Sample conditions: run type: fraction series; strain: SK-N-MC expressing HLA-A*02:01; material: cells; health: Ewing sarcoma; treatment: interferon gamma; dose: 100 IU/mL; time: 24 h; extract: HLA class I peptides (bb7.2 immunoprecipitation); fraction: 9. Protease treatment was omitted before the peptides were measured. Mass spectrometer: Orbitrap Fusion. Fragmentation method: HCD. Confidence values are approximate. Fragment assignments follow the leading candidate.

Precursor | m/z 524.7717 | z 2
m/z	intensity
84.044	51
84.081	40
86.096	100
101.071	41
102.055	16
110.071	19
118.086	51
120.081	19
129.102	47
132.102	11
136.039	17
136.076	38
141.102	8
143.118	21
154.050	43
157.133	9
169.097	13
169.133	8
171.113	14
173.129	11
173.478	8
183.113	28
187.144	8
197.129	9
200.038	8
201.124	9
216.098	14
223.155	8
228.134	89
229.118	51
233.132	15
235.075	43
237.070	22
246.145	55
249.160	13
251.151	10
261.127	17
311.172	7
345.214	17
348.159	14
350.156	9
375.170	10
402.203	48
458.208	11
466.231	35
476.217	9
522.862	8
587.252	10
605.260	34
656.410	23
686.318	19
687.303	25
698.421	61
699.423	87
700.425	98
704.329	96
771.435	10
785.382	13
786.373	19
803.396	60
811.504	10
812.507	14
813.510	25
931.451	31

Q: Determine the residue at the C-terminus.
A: Valine, V.

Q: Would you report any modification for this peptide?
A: Yes, it has oxidation on M1.

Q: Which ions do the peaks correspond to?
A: 118.086: y1, 246.145: y2, 345.214: y3, 261.127: b2, 375.170: b3, 476.217: b4, 605.260: b5, 704.329: b6, 803.396: b7, 931.451: b8, 228.134: y2-H2O, 229.118: y2-NH3, 197.129: b2-CH4SO, 311.172: b3-CH4SO, 458.208: b4-H2O, 587.252: b5-H2O, 686.318: b6-H2O, 687.303: b6-NH3, 785.382: b7-H2O, 786.373: b7-NH3, 233.132: a2, 84.044: Imm-E-H2O, 86.096: Imm-L/I, 101.071: Imm-Q, 102.055: Imm-E

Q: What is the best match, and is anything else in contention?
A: M(+15.99)LNTEVVQV 99%